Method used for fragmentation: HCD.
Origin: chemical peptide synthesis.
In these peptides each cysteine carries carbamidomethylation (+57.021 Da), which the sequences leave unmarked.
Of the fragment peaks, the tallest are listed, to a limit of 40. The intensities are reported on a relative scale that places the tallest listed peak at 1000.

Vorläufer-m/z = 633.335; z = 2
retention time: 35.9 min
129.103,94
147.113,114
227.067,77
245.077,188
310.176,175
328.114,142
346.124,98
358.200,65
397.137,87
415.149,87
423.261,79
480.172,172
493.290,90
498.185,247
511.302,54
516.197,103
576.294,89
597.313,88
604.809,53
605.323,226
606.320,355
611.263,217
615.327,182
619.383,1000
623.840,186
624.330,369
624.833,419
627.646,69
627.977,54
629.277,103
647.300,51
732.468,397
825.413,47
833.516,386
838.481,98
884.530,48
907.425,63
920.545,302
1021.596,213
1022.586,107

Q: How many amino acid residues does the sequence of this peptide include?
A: Length: 11 residues.

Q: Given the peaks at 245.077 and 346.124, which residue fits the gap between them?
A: The gap amounts to 101.047; the matching residue is threonine (T) at residue mass 101.048.

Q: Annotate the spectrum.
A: y1 = 147.113 | y2 = 310.176 | y3 = 423.261 | y5 = 619.383 | y6 = 732.468 | y7 = 833.516 | y8 = 920.545 | y9 = 1021.596 | y9^2+ = 511.302 | b2 = 245.077 | b3 = 346.124 | y1-H2O = 129.103 | b2-H2O = 227.067 | b3-H2O = 328.114 | b4-H2O = 415.149 | b5-H2O = 516.197 | b6-H2O = 629.277 | precursor-H2O^2+ = 624.330 | precursor-H2O^2+ 13C = 624.833

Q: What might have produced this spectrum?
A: EDTSTLPVIYK
Reliability: 99%

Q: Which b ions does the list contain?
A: b2 and b3.

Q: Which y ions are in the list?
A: y1, y2, y3, y5, y6, y7, y8 and y9.